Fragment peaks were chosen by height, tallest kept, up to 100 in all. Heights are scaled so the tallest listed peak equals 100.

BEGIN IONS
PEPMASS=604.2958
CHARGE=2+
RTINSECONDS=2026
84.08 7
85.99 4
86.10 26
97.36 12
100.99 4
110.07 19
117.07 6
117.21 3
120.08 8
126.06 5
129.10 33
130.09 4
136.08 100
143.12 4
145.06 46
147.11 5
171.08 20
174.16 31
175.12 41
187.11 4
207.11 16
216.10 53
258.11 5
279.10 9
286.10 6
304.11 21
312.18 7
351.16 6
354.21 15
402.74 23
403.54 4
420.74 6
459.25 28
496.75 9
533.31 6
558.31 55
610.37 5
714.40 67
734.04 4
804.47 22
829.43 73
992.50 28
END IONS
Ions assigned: 110.07 -> Imm-H | 117.07 -> a2 | 120.08 -> Imm-F | 136.08 -> Imm-Y | 145.06 -> b2 | 175.12 -> y1 | 216.10 -> b3 | 279.10 -> int. YD | 312.18 -> y2 | 459.25 -> y3 | 496.75 -> y8(2+) | 558.31 -> y4 | 714.40 -> y6 | 829.43 -> y7 | 992.50 -> y8
Peptide matches:
1) SGAYDGVVFHR | 99%
Mods: none
Formula: C54H78N16O16
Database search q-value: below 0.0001
Protein: Peptidyl-prolyl cis-trans isomerase (Pden_1916, A1B3B6)
Protein's organism: Paracoccus denitrificans
Precursor neutral mass: 1206.577 Da

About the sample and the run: The sample was taken from Paracoccus denitrificans SD1. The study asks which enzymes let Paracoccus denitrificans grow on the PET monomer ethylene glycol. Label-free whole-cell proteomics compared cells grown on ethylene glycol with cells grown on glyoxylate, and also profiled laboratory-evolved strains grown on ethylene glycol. Sample conditions: material: cells. The enzyme used for digestion was trypsin. Mass spectrometer: Orbitrap Exploris 480. Fragmentation method: HCD.